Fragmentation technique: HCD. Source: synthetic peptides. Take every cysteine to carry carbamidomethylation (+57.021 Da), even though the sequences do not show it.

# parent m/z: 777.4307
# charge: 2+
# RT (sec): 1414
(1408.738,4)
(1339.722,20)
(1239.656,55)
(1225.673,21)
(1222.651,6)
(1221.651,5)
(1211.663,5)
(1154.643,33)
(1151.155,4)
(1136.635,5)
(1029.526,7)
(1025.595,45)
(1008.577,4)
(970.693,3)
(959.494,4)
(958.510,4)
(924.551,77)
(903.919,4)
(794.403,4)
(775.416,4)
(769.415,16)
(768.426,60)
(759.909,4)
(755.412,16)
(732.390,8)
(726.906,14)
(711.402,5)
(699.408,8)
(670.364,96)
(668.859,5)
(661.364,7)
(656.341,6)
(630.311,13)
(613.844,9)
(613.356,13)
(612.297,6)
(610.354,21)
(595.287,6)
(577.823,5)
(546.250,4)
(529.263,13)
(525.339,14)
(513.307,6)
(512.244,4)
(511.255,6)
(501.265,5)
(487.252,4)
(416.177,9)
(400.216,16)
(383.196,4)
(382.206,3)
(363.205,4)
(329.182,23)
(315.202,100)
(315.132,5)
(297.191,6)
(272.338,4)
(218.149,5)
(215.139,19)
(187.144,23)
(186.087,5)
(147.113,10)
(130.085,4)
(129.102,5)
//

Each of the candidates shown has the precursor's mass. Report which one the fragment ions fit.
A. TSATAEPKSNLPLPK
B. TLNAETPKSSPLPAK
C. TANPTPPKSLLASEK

Select B (TLNAETPKSSPLPAK).

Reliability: very strong
Assignments:
147.113: y1
218.149: y2
315.202: y3
525.339: y5
699.408: y7
924.551: y9
1025.595: y10
513.307: y10 2+
1154.643: y11
577.823: y11 2+
1225.673: y12
1339.722: y13
670.364: y13 2+
726.906: y14 2+
215.139: b2
329.182: b3
400.216: b4
529.263: b5
630.311: b6
1029.526: b10
1239.656: b12
668.859: b13 2+
129.102: y1-H2O
130.085: y1-NH3
297.191: y3-H2O
1008.577: y10-NH3
1136.635: y11-H2O
661.364: y13-H2O 2+
382.206: b4-H2O
383.196: b4-NH3
511.255: b5-H2O
612.297: b6-H2O
1221.651: b12-H2O
187.144: a2
501.265: a5
1211.663: a12
768.426: p-H2O 2+
186.087: NA internal
315.132: NAE internal
416.177: NAET internal
610.354: PKSSPL internal
1222.651: b12-H2O 13C